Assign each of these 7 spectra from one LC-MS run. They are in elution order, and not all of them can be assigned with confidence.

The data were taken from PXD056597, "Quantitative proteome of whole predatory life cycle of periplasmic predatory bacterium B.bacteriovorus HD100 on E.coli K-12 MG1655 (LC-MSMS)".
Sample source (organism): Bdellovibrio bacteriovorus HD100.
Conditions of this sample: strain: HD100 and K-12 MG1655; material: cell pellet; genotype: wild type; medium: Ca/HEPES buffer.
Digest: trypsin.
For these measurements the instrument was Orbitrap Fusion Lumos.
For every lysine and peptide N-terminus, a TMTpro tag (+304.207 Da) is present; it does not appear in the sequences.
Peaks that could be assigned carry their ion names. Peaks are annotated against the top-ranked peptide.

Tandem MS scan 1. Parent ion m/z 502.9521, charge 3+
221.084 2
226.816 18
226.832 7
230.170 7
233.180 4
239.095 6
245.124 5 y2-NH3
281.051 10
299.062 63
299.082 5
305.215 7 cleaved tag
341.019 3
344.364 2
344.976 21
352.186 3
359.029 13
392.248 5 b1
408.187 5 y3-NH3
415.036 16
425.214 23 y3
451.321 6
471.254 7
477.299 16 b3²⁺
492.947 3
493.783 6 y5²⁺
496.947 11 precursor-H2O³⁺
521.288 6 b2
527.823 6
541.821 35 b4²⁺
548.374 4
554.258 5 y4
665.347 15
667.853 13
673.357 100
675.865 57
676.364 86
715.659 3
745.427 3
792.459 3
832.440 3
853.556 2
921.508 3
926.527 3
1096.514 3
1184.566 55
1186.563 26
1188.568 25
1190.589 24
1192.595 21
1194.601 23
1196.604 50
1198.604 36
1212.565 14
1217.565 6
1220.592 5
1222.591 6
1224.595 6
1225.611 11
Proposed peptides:
1) SEKEYSR | 65%

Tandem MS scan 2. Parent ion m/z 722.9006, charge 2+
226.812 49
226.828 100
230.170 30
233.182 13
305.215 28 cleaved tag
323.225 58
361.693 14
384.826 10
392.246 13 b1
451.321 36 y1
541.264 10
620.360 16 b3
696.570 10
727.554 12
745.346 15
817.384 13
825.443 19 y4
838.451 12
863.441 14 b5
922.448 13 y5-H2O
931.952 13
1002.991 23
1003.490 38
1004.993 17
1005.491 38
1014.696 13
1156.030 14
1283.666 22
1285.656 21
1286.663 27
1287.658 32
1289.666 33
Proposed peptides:
1) SIDNEMK | 60%

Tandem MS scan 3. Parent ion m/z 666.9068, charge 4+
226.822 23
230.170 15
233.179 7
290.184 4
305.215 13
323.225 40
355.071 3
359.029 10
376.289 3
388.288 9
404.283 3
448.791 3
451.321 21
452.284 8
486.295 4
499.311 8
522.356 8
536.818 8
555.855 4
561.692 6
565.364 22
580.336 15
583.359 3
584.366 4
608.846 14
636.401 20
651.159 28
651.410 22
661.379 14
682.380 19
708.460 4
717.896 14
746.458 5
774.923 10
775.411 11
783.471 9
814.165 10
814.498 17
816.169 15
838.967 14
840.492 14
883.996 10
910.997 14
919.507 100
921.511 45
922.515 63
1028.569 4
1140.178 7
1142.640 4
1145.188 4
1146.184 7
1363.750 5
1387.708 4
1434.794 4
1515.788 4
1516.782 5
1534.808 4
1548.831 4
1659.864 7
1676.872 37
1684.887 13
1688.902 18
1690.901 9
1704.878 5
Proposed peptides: not identified

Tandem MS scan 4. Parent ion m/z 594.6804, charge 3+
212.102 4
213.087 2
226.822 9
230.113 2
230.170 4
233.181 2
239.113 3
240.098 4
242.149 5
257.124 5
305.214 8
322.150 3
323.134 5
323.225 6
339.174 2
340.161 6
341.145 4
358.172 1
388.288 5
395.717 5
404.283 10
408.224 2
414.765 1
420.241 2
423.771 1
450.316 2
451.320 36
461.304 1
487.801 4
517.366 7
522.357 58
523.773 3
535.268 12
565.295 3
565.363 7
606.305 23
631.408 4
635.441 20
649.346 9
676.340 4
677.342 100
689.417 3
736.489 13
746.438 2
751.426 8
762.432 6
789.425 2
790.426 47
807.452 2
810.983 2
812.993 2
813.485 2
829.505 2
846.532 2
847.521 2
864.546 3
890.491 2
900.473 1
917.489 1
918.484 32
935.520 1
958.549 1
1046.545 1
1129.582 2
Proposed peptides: unassigned

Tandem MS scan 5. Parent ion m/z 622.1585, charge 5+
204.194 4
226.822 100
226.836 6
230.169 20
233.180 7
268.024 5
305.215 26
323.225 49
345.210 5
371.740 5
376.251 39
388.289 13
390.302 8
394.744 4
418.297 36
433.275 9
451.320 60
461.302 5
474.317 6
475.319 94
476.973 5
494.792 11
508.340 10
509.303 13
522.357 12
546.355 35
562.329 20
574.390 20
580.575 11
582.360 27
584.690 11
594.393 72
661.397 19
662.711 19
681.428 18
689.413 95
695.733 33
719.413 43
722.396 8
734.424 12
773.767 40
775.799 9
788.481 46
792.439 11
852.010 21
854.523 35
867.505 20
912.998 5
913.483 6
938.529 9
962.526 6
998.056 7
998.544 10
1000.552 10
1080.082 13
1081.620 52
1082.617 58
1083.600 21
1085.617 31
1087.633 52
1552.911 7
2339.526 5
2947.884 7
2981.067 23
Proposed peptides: no peptide assigned

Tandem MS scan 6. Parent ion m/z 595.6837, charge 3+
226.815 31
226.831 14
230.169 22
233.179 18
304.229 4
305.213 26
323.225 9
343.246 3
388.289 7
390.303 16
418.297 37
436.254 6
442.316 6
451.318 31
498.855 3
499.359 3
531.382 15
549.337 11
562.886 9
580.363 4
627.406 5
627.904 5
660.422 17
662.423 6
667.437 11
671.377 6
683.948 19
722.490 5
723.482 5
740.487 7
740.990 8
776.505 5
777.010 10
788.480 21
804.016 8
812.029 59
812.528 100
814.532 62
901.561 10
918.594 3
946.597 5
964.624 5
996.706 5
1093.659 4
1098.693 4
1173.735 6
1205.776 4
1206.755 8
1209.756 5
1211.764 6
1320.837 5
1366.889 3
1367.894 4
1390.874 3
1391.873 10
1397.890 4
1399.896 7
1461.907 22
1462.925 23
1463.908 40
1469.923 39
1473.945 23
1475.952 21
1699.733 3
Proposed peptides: no confident match

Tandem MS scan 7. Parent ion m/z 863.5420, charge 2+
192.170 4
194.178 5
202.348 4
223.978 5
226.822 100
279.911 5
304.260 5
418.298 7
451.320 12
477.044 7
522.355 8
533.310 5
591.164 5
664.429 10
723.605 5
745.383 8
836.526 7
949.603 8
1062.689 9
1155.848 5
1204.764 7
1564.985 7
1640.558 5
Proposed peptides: unassigned